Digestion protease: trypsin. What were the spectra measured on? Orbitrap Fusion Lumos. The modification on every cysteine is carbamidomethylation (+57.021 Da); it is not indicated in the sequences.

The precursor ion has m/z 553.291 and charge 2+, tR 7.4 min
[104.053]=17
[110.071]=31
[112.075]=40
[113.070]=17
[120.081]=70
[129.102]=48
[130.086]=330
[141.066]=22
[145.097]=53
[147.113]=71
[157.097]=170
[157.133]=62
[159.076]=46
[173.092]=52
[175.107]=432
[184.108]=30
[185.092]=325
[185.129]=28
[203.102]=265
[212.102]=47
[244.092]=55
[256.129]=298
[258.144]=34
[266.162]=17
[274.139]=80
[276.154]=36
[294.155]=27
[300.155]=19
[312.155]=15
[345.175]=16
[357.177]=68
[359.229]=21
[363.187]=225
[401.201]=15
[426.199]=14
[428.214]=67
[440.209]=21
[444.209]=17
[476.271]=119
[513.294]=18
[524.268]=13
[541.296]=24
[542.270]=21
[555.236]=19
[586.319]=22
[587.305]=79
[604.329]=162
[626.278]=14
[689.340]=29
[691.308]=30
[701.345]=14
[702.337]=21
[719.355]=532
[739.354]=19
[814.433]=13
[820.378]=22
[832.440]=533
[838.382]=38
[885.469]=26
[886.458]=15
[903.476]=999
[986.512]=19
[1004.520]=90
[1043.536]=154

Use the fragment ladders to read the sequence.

The 2+ precursor ion, m/z 553.291, has neutral mass 1104.567 Da.

y series from the C-terminal end, starting value H2O + H+ (19.018):
y1 147.113: +128.095 = K
y2 276.154: +129.041 = E
y3 363.187: +87.033 = S
y4 476.271: +113.084 = L/I
y5 604.329: +128.058 = Q
y6 719.355: +115.026 = D
y7 832.440: +113.085 = L/I
y8 903.476: +71.036 = A
y9 1004.520: +101.044 = T
Interval from the last y ion to the full peptide (MH+): 101.05 = T

b ions: N-terminus first, starting mass one proton (1.007):
b2 203.102: +202.095 = a gap that fits A + M, or T + T (order open)
b3 274.139: +71.037 = A

So the match is TTALDQLSEK, and its mass works out to 1104.566 Da. Caveat: nothing in these steps tells L from I.

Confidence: 99%
Fragment annotation:
129.102 y1-H2O
130.086 y1-NH3
145.097 int TA-CO
147.113 y1
157.133 int AL-CO
173.092 int TA
175.107 a2
185.092 b2-H2O
185.129 int AL
203.102 b2
244.092 int DQ
256.129 b3-H2O
258.144 y2-H2O
274.139 b3
276.154 y2
294.155 y5-NH3^2
300.155 int ALD
345.175 y3-H2O
357.177 int LDQ
363.187 y3
401.201 int TALD
428.214 int ALDQ
444.209 int DQLS
476.271 y4
586.319 y5-H2O
587.305 y5-NH3
604.329 y5
701.345 y6-H2O
719.355 y6
814.433 y7-H2O
832.440 y7
885.469 y8-H2O
886.458 y8-NH3
903.476 y8
986.512 y9-H2O
1004.520 y9